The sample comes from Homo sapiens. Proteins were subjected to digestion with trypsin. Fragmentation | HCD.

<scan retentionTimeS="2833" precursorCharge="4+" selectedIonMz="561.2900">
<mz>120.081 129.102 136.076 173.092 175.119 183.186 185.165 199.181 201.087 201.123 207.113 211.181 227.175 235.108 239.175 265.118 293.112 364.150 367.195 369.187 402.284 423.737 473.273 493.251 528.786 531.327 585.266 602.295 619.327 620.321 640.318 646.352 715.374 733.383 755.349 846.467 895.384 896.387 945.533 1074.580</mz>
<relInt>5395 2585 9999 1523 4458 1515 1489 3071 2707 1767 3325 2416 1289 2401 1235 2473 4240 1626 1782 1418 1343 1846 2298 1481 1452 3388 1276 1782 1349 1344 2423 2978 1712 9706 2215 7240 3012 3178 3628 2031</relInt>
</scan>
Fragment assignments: 175.119 [y1 +R] | 402.284 [y3 +VK] | 531.327 [y4 +E] | 646.352 [y5 +D] | 846.467 [y7 +LS] | 423.737 [y7++] | 945.533 [y8 +V] | 473.273 [y8++] | 1074.580 [y9 +E] | 619.327 [y10++ +Y] | 733.383 [b6] | 367.195 [b6++] | 528.786 [y9-H2O++] | 602.295 [b5-H2O] | 715.374 [b6-H2O] | 173.092 [internal AE-CO] | 201.087 [internal AE] | 201.123 [internal LS] | 207.113 [internal FS-CO] | 235.108 [internal FS] | 265.118 [internal YE-CO] | 293.112 [internal YE] | 364.150 [internal EAY] | 120.081 [F immonium] | 136.076 [Y immonium]
Best match: EKFSQLAEAYEVLSDEVKR with an M+1 precursor
How sure: 0.90
Other contenders: none close
Formula: C99H157N25O34
Calculated monoisotopic mass: 2240.1325 Da
Matched intensity: 73%
Taxon: Homo sapiens
Observed mass: 2241.131 Da (M+1 peak)